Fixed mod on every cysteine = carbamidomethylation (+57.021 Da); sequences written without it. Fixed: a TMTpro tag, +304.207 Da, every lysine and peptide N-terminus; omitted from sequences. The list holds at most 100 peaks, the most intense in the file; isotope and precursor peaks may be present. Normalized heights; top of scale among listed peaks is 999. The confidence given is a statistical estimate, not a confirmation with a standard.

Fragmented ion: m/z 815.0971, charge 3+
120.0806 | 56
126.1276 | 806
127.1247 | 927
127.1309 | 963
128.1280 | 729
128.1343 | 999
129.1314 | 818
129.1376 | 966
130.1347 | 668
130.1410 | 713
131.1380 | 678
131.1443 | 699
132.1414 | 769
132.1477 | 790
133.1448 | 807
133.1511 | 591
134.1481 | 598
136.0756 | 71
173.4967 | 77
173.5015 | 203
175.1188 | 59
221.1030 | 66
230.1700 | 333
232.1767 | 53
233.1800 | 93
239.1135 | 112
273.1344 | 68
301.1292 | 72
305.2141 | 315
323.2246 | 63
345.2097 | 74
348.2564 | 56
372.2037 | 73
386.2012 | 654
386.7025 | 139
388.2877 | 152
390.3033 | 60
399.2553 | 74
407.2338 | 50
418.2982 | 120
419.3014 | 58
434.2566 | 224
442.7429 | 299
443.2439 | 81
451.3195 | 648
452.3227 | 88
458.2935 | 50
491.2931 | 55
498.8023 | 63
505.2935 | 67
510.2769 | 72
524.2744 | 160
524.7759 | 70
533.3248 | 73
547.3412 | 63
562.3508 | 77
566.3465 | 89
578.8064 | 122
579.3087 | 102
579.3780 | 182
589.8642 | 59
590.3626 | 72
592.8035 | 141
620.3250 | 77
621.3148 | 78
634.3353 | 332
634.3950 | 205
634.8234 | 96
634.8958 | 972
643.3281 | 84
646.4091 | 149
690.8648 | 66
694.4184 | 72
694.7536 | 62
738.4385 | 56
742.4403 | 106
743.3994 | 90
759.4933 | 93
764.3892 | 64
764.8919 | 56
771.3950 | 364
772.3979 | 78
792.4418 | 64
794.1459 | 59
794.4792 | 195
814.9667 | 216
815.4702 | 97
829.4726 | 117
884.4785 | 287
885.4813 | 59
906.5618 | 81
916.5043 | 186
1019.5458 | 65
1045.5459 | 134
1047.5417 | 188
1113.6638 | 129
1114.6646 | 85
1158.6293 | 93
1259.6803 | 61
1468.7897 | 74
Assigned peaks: 451.3195 = y1+, 579.3780 = y2+, 742.4403 = y3+, 829.4726 = y4+, 916.5043 = y5+, 1045.5459 = y6+, 1158.6293 = y7+, 1259.6803 = y8+, 434.2566 = b1+, 505.2935 = b2+, 634.3353 = b3+, 771.3950 = b4+, 386.2012 = b4++, 884.4785 = b5+, 442.7429 = b5++, 1047.5417 = b6+, 524.2744 = b6++, 592.8035 = b7++, 643.3281 = b8++, 764.3892 = b10++, 562.3508 = y2-NH3+, 690.8648 = b9-H2O++, 743.3994 = a4+, 1019.5458 = a6+, 221.1030 = internal HT-H2O, 239.1135 = internal HT, 273.1344 = internal YH-CO, 301.1292 = internal YH, 136.0756 = immonium Y, 305.2141 = tag ion, 126.1276 = reporter, 127.1247 = reporter, 127.1309 = reporter, 128.1280 = reporter, 128.1343 = reporter, 129.1314 = reporter, 129.1376 = reporter, 130.1347 = reporter, 130.1410 = reporter, 131.1380 = reporter, 131.1443 = reporter, 132.1414 = reporter, 132.1477 = reporter, 133.1448 = reporter, 133.1511 = reporter, 134.1481 = reporter, 386.7025 = b4++ 13C, 443.2439 = b5++ 13C, 452.3227 = y1+ 13C, 524.7759 = b6++ 13C, 764.8919 = b10++ 13C, 772.3979 = b4+ 13C, 885.4813 = b5+ 13C
Putative IDs:
1. EAEHLYHTLESSYQK	99%
Modified residues: only the fixed ones | Chemical formula: C97[13C]14H169N23[15N]4O34 | Precursor error: +0.8 ppm | Share of listed intensity explained: 78% | Protein's organism: Rattus norvegicus | Residues the ladder does not order: none

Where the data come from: Taxonomy: Rattus norvegicus. The peptides come from proteins digested with trypsin. The measurements used Orbitrap Fusion as the mass spectrometer and HCD for fragmentation.